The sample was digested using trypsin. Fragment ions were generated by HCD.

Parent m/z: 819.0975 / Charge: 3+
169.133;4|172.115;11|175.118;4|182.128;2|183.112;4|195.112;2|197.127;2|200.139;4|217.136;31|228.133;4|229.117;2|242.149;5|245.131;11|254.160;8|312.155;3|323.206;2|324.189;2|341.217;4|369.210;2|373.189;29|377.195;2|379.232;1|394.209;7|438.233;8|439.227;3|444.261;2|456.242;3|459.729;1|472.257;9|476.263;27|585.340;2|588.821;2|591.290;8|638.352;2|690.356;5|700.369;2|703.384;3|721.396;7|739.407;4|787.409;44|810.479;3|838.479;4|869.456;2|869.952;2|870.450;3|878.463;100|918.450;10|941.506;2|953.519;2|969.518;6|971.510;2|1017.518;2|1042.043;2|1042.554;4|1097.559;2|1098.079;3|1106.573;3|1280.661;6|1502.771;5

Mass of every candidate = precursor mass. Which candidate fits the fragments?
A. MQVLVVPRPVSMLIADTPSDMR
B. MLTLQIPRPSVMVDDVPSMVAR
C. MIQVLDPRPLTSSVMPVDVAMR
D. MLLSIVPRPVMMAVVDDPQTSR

C
Ion matches (b and y): 2 for A, 4 for B, 19 for C and 3 for D.

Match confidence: firm
Fragment ions: int PV-CO 169.133, y1 175.118, int PV 197.127, int QV-CO 200.139, a2 217.136, int QV 228.133, int LD 229.117, int IQ 242.149, b2 245.131, int PR 254.160, int PVD 312.155, int IQV 341.217, b3 373.189, y3 377.195, y7^2 394.209, a4 444.261, int QVLD 456.242, y8^2 459.729, b4 472.257, y4 476.263, b5 585.340, y5 591.290, y6 690.356, b6 700.369, y7 787.409, y16-H2O^2 869.456, y16-NH3^2 869.952, y16-NH3^2 isotope 870.450, y16^2 878.463, y8 918.450, b8 953.519, y9 1017.518, y19^2 1042.043, y19^2 isotope 1042.554, y20-NH3^2 1097.559, y14 1502.771